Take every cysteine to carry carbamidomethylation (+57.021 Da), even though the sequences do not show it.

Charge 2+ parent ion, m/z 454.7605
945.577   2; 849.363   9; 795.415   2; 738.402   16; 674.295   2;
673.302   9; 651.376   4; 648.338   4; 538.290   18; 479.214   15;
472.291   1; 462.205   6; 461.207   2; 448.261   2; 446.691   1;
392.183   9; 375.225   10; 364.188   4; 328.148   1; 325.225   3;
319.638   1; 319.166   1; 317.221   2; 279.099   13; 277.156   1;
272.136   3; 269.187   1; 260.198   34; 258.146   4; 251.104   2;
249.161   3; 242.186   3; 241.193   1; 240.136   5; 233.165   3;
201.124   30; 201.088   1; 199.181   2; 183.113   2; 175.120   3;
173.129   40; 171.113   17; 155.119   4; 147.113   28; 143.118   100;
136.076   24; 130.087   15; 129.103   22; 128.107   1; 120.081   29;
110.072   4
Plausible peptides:
1. GLSLYDIK	near certain, 99%
Modifications: none | Formula: C42H69N9O13 | Calculated monoisotopic mass: 907.5015 Da | Backbone bonds with an ion: 6 of 7 | Order not shown by the fragments: G1-L2
Marked peaks: 129.103: y1-H2O; 130.087: y1-NH3; 136.076: Y immonium; 143.118: a2; 147.113: y1; 171.113: b2; 173.129: int. LS-CO; 183.113: int. LS-H2O; 201.124: int. LS; 240.136: b3-H2O; 242.186: y2-H2O; 249.161: int. LY-CO; 251.104: int. YD-CO; 258.146: b3; 260.198: y2; 277.156: int. LY; 279.099: int. YD; 364.188: int. SLY; 375.225: y3; 392.183: int. LYD; 479.214: int. SLYD; 538.290: y4; 651.376: y5; 738.402: y6
Further peaks fit a co-eluting peptide: LFAEMGLK, charge 2, m/z 454.75; its peaks: 317.221: y3; 448.261: y4; 648.338: y6; 795.415: y7

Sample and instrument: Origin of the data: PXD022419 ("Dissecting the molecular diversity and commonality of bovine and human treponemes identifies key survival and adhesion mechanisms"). Recorded for this sample: material: cell pellet. Digestion was done with trypsin. Data acquired on Q Exactive.